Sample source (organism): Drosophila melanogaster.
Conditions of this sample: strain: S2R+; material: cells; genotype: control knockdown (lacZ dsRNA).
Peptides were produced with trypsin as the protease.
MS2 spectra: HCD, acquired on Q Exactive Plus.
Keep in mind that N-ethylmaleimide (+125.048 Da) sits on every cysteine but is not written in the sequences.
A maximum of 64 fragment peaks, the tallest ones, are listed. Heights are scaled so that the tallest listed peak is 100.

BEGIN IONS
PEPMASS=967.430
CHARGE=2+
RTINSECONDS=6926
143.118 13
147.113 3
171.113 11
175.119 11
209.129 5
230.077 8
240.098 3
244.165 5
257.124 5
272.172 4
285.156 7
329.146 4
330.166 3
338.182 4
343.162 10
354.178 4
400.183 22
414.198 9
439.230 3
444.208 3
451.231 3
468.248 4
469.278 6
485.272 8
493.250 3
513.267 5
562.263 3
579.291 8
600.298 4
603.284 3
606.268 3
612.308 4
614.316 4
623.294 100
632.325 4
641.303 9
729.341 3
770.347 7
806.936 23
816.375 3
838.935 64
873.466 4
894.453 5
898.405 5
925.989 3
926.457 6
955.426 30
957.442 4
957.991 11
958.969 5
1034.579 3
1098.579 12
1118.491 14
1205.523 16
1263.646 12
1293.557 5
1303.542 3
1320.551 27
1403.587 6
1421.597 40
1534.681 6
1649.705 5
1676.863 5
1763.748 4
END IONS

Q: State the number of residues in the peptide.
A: It contains 16 residues.

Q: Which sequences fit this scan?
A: AVNDLTDSYGQEW(+15.99)TYR, good, 90%

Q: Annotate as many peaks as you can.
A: y(1) = 175.119; y(2) = 338.182; y(3) = 439.230; y(4) = 641.303; y(5) = 770.347; y(6) = 898.405; y(7) = 955.426; y(8) = 1118.491; y(9) = 1205.523; y(10) = 1320.551; y(11) = 1421.597; y(12) = 1534.681; y(13) = 1649.705; y(14) = 1763.748; b(2) = 171.113; b(3) = 285.156; b(4) = 400.183; b(5) = 513.267; b(6) = 614.316; b(7) = 729.341; b(8) = 816.375; b(12) = 1293.557; y(4)-H2O = 623.294; y(11)-H2O = 1403.587; a(2) = 143.118; a(5) = 485.272; internal ND = 230.077; internal VND = 329.146; internal DLT = 330.166; internal NDL = 343.162; internal NDLT = 444.208

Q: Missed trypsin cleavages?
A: Zero.

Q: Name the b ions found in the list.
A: b2, b3, b4, b5, b6, b7, b8 and b12.

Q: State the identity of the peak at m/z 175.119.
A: The m/z 175.119 peak is y(1), meaning the last residue (R), charge 1+.

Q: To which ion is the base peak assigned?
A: m/z 623.294 corresponds to y(4)-H2O, i.e. the last 4 residues (WTYR), charge 1+ after loss of water.